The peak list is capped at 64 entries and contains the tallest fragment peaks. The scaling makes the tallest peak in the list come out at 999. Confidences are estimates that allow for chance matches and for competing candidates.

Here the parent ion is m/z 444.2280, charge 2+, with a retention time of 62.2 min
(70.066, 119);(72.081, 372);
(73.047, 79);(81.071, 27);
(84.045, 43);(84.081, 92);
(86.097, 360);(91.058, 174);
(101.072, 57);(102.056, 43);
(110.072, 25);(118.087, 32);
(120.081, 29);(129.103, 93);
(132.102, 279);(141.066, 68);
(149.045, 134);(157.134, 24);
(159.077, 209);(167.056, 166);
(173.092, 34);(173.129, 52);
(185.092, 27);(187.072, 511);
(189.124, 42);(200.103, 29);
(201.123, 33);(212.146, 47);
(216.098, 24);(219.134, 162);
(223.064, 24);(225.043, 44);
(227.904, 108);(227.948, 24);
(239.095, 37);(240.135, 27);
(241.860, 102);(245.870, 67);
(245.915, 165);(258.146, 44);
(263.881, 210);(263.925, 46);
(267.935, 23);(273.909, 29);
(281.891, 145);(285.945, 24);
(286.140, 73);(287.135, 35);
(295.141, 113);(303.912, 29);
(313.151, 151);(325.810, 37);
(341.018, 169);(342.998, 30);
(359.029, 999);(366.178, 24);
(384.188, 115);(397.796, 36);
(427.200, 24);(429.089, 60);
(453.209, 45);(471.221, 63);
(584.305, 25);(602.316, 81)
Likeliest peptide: GEVPSQASL, probability 0.90
Modifications: none | Chemical formula: C37H62N10O15 | Precursor error: +2.1 ppm | Matched intensity: 44% | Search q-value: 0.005 | Protein: Zinc finger protein 18 (ZNF18, P17022)
Ion assignments: 187.072 (b_2) | 72.081 (Imm-V) | 86.097 (Imm-L/I) | 132.102 (y_1) | 159.077 (a_2) | 219.134 (y_2) | 313.151 (internal PSQ) | 70.066 (Imm-P) | 384.188 (internal PSQA) | 295.141 (internal PSQ-H2O) | 602.316 (y_6) | 286.140 (b_3) | 471.221 (internal PSQAS) | 101.072 (Imm-Q) | 258.146 (a_3) | 84.045 (Imm-E-H2O) | 102.056 (Imm-E) | 287.135 (internal SQA) | 201.123 (y_2-H2O) | 584.305 (y_6-H2O)

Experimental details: The sample under study is from Homo sapiens. A protease was not used on the sample before the peptides were measured. Tandem mass spectra were obtained on Q Exactive HF by means of HCD fragmentation.